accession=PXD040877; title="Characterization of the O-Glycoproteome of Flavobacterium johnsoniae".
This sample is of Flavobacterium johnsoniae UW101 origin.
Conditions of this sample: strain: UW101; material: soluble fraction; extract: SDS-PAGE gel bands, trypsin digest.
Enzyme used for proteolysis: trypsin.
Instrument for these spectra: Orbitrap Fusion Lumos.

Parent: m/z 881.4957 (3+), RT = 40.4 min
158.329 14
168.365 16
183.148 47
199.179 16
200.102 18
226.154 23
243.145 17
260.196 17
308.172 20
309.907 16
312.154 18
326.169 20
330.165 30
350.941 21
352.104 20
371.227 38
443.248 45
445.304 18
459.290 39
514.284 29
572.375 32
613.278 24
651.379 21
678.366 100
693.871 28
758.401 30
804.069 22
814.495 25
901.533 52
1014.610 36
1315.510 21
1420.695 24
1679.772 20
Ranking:
1. KNQGLHPKPIDSAELLSEIIAQIK 90%
Modifications: none | Chemical formula: C118H200N32O36 | Theoretical neutral mass: 2641.4803 Da | Matched intensity: 67% | Bond coverage: 10 of 23 | Observed mass: 2641.465 Da
Annotation: b6+ = 678.366, y8+ = 901.533, internal ELLS = 443.248, y4+ = 459.290, y3-NH3+ = 371.227, y9+ = 1014.610, y5+ = 572.375, b14++ = 758.401, internal LSE = 330.165, b13++ = 693.871, y7+ = 814.495, internal PIDSAE = 613.278, internal PK = 226.154, internal GLH = 308.172, internal PID = 326.169, internal AQ = 200.102, internal LSE-H2O = 312.154, b2+ = 243.145, y2+ = 260.196